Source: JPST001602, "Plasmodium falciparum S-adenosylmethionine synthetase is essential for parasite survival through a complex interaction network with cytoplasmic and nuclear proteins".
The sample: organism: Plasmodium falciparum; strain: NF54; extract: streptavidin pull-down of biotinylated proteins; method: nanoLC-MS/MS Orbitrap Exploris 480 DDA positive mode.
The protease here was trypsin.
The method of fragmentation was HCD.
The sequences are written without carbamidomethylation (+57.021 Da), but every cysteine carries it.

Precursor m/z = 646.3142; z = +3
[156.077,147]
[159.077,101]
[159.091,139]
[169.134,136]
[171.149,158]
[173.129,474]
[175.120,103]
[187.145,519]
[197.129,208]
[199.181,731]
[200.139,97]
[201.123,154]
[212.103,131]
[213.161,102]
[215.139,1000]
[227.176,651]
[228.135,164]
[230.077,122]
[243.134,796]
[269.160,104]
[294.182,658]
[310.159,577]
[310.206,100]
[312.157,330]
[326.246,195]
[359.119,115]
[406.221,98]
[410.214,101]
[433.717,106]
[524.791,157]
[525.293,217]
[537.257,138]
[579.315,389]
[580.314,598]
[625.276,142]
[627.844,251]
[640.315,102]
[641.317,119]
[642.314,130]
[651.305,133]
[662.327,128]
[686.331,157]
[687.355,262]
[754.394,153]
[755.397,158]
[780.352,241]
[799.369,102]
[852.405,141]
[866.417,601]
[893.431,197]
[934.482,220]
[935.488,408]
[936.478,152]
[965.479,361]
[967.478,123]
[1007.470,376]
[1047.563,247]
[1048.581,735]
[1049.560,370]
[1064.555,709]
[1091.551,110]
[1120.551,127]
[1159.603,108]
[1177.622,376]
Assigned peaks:
| m/z | ion |
|---|---|
| 156.077 | y1 |
| 269.160 | y2 |
| 406.221 | y3 |
| 537.257 | y4 |
| 651.305 | y5 |
| 780.352 | y6 |
| 893.431 | y7 |
| 1007.470 | y8 |
| 1120.551 | y9 |
| 215.139 | b2 |
| 686.331 | b6 |
| 197.129 | b2-H2O |
| 799.369 | b7-H2O |
| 187.145 | a2 |
| 640.315 | precursor-H2O+++ |
| 359.119 | int. EDN |
Possible peptides:
1. LTLEDNMINLENMHLH	0.99
Intensity explained: 22%
Bonds covered: 11 of 15
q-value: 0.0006
Precursor neutral mass: 1935.921 Da
Stretches of unproven order: L1-T2, L3-N6